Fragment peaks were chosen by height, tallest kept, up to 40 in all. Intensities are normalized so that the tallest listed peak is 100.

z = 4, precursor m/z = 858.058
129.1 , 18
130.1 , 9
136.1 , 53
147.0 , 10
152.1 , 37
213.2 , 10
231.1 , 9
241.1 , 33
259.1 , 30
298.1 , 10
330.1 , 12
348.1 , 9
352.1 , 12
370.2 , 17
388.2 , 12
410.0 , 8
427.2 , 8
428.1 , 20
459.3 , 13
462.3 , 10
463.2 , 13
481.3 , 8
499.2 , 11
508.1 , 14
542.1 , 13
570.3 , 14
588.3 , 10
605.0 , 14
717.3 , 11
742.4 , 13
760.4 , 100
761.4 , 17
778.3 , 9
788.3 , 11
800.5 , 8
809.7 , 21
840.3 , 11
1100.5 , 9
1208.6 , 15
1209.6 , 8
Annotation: nothing assigned
Best match: unassigned

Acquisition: Species sampled: Mus musculus. Mass spectrometer used: Orbitrap Fusion Lumos. Fragment m/z values are accurate only to about 0.5.